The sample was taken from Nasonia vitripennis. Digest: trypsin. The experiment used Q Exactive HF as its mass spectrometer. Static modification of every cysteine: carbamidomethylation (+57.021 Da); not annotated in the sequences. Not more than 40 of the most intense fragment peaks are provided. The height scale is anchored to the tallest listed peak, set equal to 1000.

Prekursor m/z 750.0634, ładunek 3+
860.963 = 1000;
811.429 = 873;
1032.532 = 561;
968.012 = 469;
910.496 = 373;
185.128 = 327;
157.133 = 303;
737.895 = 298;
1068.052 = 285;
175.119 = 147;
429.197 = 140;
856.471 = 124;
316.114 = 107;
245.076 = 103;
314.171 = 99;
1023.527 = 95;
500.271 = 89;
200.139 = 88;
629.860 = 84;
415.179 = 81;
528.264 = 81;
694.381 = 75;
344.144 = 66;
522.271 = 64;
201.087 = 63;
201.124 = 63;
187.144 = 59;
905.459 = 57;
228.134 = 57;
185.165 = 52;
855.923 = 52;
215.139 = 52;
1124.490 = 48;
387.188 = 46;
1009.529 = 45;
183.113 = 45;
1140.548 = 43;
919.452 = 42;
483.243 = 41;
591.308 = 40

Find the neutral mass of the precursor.
The neutral mass is 2247.168 Da, from (m/z − 1.00728) × 3.

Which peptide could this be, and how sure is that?
LAEDVVFSEFVRPICLPTR
Confidence: high

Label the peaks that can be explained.
175.119 is y1; 856.471 is y7; 629.860 is y10²⁺; 694.381 is y11²⁺; 737.895 is y12²⁺; 811.429 is y13²⁺; 860.963 is y14²⁺; 910.496 is y15²⁺; 968.012 is y16²⁺; 1032.532 is y17²⁺; 1068.052 is y18²⁺; 185.128 is b2; 314.171 is b3; 429.197 is b4; 528.264 is b5; 1023.527 is y17-H2O²⁺; 157.133 is a2; 500.271 is a5; 201.087 is internal-AE; 245.076 is internal-ED; 316.114 is internal-AED; 344.144 is internal-EDV; 415.179 is internal-AEDV

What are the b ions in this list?
b2, b3, b4 and b5.

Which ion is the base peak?
You are looking at y14²⁺ at m/z 860.963, which corresponds to the last 14 residues (VFSEFVRPICLPTR), charge 2+.